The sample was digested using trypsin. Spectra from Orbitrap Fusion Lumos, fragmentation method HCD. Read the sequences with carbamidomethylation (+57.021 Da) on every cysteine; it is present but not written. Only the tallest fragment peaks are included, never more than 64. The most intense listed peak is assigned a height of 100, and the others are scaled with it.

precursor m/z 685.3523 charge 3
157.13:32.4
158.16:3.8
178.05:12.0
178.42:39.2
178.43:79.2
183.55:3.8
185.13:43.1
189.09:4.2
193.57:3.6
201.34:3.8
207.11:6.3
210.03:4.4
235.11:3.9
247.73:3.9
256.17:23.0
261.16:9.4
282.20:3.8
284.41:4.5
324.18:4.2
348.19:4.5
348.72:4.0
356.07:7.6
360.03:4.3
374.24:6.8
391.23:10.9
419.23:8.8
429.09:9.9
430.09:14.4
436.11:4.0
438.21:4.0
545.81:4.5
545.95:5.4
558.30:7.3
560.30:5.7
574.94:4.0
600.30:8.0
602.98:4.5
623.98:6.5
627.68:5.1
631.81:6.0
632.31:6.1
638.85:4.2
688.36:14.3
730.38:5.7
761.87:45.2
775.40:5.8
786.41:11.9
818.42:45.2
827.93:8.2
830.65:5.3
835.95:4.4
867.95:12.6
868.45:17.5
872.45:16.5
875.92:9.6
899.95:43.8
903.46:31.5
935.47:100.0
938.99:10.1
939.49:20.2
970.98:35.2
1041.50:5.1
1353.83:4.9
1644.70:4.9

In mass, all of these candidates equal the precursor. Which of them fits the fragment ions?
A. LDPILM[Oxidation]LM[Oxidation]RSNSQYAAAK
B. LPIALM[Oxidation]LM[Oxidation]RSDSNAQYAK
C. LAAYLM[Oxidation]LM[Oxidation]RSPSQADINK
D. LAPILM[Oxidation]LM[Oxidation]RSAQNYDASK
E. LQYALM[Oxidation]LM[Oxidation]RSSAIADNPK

C. The number of matched b and y ions is 2 for A, 1 for B, 15 for C, 3 for D and 1 for E.

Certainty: secure
Peak assignments:
261.16: y(2)
374.24: y(3)
560.30: y(5)
775.40: y(7)
872.45: y(8)
558.30: y(10)^2
631.81: y(11)^2
761.87: y(13)^2
818.42: y(14)^2
899.95: y(15)^2
600.30: y(15)^3
935.47: y(16)^2
623.98: y(16)^3
970.98: y(17)^2
185.13: b(2)
256.17: b(3)
419.23: b(4)
786.41: y(14)-CH4SO^2
867.95: y(15)-CH4SO^2
903.46: y(16)-CH4SO^2
938.99: y(17)-CH4SO^2
157.13: a(2)
391.23: a(4)
207.11: int. AY-CO
235.11: int. AY
348.19: int. AYL
868.45: y(15)-CH4SO^2 M+1
939.49: y(17)-CH4SO^2 M+1